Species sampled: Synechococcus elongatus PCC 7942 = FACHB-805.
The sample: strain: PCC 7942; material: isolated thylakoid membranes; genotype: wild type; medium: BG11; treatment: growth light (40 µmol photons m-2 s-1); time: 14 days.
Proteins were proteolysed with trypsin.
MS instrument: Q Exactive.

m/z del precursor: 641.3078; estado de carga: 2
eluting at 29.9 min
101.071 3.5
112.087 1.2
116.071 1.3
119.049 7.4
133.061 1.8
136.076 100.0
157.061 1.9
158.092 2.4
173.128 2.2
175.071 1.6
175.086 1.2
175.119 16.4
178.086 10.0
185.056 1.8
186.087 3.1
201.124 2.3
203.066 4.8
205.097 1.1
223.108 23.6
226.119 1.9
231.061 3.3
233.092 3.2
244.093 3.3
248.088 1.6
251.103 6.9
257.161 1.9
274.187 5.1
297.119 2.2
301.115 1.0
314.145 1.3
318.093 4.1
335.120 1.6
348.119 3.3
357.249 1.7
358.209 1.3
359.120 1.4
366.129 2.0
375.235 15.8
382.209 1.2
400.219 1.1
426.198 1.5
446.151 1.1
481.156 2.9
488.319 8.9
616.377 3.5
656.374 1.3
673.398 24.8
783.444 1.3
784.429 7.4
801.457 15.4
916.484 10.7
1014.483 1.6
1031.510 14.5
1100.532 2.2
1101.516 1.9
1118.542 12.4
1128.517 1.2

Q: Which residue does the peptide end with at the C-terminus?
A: Arginine (R).

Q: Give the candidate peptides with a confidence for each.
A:
1. YSDDQGQITVR: very high, 99%

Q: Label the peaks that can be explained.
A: 101.071 Q immonium, 112.087 R-NH3 immonium, 136.076 Y immonium, 158.092 y1-NH3, 173.128 int TV-CO, 175.071 int SD-CO, 175.119 y1, 185.056 int SD-H2O, 186.087 int QG, 201.124 int TV, 203.066 int SD, 223.108 a2, 231.061 int DD, 233.092 b2-H2O, 244.093 int DQ, 251.103 b2, 257.161 y2-NH3, 274.187 y2, 301.115 int DQG, 314.145 int QGQ, 318.093 int SDD, 348.119 b3-H2O, 358.209 y3-NH3, 359.120 int DDQ, 366.129 b3, 375.235 y3, 400.219 int GQIT, 446.151 int SDDQ, 481.156 b4, 488.319 y4, 616.377 y5, 656.374 y6-NH3, 673.398 y6, 783.444 y7-H2O, 784.429 y7-NH3, 801.457 y7, 916.484 y8, 1014.483 y9-NH3, 1031.510 y9, 1100.532 y10-H2O, 1101.516 y10-NH3, 1118.542 y10

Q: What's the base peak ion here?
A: The identity of the m/z 136.076 peak is Y immonium: the immonium ion of tyrosine.